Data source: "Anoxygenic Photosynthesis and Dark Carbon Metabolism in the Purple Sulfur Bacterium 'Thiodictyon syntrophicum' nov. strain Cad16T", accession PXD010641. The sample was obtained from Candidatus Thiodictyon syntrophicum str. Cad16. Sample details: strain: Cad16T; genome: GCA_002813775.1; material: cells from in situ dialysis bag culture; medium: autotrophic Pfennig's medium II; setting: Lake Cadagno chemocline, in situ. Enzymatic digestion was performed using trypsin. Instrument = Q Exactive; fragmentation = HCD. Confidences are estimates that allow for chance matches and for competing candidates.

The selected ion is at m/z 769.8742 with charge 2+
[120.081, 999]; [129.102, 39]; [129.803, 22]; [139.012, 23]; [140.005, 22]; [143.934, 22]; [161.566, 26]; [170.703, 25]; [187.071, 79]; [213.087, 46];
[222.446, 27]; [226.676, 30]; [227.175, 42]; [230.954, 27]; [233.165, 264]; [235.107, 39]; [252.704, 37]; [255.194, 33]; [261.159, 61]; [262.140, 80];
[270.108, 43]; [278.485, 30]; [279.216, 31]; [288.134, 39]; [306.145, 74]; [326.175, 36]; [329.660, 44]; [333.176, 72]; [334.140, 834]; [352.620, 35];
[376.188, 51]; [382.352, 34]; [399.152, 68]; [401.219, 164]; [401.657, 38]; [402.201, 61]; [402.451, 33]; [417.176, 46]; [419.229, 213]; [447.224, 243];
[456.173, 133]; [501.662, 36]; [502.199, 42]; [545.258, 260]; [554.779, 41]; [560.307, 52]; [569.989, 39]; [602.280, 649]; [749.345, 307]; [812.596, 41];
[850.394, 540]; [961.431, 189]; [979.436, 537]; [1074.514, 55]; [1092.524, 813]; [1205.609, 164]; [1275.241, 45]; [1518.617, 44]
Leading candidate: ADFILETFGPDADK (99%)
Modifications: none
Calculated monoisotopic mass: 1537.7300 Da
Cleavages seen: 10 of 13
Protein: Ribulose bisphosphate carboxylase (cbbM, H9ZYN0)
Species: Candidatus Thiodictyon
Observed mass: 1537.734 Da
Interpreted peaks:
[120.081, 999] immonium F; [129.102, 39] y1-H2O; [129.803, 22] n/a; [139.012, 23] n/a; [140.005, 22] n/a; [143.934, 22] n/a; [161.566, 26] n/a; [170.703, 25] n/a; [187.071, 79] b2; [213.087, 46] PD internal;
[222.446, 27] n/a; [226.676, 30] n/a; [227.175, 42] IL internal; [230.954, 27] n/a; [233.165, 264] FI-CO internal; [235.107, 39] n/a; [252.704, 37] n/a; [255.194, 33] n/a; [261.159, 61] FI internal; [262.140, 80] y2;
[270.108, 43] GPD internal; [278.485, 30] n/a; [279.216, 31] n/a; [288.134, 39] n/a; [306.145, 74] a3; [326.175, 36] n/a; [329.660, 44] n/a; [333.176, 72] y3; [334.140, 834] b3; [352.620, 35] n/a;
[376.188, 51] DFI internal; [382.352, 34] n/a; [399.152, 68] PDAD internal; [401.219, 164] n/a; [401.657, 38] n/a; [402.201, 61] n/a; [402.451, 33] n/a; [417.176, 46] FGPD internal; [419.229, 213] a4; [447.224, 243] b4;
[456.173, 133] n/a; [501.662, 36] n/a; [502.199, 42] n/a; [545.258, 260] y5; [554.779, 41] n/a; [560.307, 52] b5; [569.989, 39] n/a; [602.280, 649] y6; [749.345, 307] y7; [812.596, 41] n/a;
[850.394, 540] y8; [961.431, 189] y9-H2O; [979.436, 537] y9; [1074.514, 55] y10-H2O; [1092.524, 813] y10; [1205.609, 164] y11; [1275.241, 45] n/a; [1518.617, 44] n/a